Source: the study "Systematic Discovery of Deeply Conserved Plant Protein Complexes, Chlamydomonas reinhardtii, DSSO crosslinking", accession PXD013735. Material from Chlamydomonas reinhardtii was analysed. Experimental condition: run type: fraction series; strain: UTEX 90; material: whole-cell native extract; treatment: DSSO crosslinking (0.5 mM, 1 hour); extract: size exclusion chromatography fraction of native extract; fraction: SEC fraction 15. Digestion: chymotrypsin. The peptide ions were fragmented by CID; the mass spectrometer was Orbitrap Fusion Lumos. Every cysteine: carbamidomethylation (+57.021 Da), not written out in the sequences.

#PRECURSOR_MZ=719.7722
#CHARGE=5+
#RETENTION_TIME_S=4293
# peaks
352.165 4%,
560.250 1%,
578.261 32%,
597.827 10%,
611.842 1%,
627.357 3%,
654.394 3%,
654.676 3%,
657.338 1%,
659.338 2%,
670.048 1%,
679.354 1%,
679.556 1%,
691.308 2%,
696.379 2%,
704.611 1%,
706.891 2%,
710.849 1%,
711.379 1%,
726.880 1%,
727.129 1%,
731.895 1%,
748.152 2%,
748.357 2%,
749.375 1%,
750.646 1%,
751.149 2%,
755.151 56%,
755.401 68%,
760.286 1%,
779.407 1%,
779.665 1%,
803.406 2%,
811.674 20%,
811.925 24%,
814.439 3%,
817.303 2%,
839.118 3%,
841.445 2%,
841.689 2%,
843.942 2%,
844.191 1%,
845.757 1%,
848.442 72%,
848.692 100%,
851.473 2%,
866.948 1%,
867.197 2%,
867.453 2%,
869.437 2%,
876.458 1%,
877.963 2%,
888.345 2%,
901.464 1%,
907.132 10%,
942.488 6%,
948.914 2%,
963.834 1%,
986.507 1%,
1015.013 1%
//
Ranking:
* VERSEIVVGSKEVPPKEGEPTGDDAIKGIPEFW (prob. 60%)
Precursor neutral mass: 3593.825 Da
Assignments: 352.165 (y2), 578.261 (y4), 876.458 (y7), 706.891 (b13++), 845.757 (b24+++), 869.437 (b25+++), 907.132 (b26+++), 560.250 (y4-H2O)